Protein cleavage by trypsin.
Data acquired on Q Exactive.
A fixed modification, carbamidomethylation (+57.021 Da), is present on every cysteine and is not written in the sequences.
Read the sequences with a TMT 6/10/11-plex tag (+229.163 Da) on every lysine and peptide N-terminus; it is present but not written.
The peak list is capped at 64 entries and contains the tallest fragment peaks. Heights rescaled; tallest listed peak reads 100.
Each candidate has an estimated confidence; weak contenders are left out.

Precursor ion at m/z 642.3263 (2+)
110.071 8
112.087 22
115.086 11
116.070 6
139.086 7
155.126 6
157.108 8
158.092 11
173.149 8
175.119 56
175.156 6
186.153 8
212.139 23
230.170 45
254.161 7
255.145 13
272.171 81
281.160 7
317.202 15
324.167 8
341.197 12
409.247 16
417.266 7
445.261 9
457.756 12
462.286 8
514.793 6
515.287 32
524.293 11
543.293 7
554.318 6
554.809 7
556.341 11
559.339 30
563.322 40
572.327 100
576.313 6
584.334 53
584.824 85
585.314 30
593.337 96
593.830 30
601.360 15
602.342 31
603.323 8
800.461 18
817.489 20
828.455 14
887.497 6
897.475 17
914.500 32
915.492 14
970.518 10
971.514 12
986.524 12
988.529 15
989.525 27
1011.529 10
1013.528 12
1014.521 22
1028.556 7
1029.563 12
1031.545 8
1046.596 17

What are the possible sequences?
SQRPFS[Phospho]PR (prob. 0.99)

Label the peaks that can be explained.
175.119 -> y1, 272.171 -> y2, 317.202 -> b1, 445.261 -> b2, 601.360 -> b3, 157.108 -> y1-H2O, 158.092 -> y1-NH3, 254.161 -> y2-H2O, 255.145 -> y2-NH3, 585.314 -> y5-H3PO4, 584.334 -> b3-NH3, 828.455 -> b5-NH3, 914.500 -> b6-H3PO4, 457.756 -> b6-H3PO4^2, 417.266 -> a2, 593.337 -> parent-H3PO4^2, 112.087 -> imm. R-NH3, 230.170 -> tag ion

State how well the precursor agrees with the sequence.
m/z calculated: 642.3266. Resulting error: -0.5 ppm.

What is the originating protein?
Leucine zipper protein 1 (LUZP1, Q86V48), residues 740 to 747.

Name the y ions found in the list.
y1 and y2.